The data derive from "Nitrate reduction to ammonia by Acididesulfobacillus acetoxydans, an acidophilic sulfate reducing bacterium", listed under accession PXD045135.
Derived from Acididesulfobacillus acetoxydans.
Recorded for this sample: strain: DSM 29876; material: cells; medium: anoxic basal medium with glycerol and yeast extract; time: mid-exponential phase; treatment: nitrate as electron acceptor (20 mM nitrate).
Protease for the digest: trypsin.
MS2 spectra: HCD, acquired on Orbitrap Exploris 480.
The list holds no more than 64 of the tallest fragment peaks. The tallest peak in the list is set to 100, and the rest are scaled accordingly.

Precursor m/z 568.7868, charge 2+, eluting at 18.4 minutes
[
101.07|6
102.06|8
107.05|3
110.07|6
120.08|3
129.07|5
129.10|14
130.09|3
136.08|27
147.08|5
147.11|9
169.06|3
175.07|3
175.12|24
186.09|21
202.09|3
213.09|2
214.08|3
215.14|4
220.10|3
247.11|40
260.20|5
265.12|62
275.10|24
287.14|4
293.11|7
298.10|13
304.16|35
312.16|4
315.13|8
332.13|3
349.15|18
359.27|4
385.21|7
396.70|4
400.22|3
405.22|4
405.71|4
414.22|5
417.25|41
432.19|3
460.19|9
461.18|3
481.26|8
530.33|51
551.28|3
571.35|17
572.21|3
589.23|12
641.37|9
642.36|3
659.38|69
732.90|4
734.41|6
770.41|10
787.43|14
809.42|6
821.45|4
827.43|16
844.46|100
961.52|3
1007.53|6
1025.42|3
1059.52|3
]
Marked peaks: y1 175.12 | y2 304.16 | y3 417.25 | y4 530.33 | y5 659.38 | y6 787.43 | y7 844.46 | y8 1007.53 | b2 293.11 | y2-NH3 287.14 | y3-NH3 400.22 | y5-H2O 641.37 | y6-NH3 770.41 | y6-H2O 2+ 385.21 | y7-NH3 827.43 | y7-NH3 2+ 414.22 | b2-H2O 275.10 | b3-H2O 332.13 | b4-H2O 460.19 | b5-H2O 589.23 | a1 102.06 | a2 265.12 | int(GQ) 186.09 | int(GQE) 315.13 | int(YGQ) 349.15 | immonium Q 101.07 | immonium Y 136.08
Putative peptide: EYGQELIER 99%
Modified residues: none
Elemental formula: C49H77N13O18
Calculated monoisotopic mass: 1135.5510 Da
Precursor error: +7.1 ppm
Explained intensity: 74%
Bonds covered: 8 of 8
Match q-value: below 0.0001
From protein: AAA-ATPase-like protein (DEACI_1852, A0A8S0W7W1)
Organism: Acididesulfobacillus acetoxydans